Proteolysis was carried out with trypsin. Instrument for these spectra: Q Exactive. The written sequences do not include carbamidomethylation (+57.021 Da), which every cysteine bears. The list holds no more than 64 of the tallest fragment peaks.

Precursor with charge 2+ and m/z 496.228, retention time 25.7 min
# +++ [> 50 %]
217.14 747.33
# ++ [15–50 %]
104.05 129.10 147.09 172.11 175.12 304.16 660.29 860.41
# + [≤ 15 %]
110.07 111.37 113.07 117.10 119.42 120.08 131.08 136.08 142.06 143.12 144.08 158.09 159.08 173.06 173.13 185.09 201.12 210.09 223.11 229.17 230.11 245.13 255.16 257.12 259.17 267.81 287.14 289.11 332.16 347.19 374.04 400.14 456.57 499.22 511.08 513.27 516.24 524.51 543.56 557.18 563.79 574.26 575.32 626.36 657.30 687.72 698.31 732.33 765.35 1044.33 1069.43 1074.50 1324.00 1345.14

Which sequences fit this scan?
MLSGSPDER
Estimated confidence: 0.99

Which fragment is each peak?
{"immonium M": 104.05, "y1-NH3": 158.09, "y1": 175.12, "int. SP": 185.09, "int. LS": 201.12, "a2": 217.14, "b2": 245.13, "y2-NH3": 287.14, "y2": 304.16, "b3": 332.16, "y4-NH3": 499.22, "y4": 516.24, "y6": 660.29, "y7": 747.33, "y8": 860.41}

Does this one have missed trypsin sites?
None present.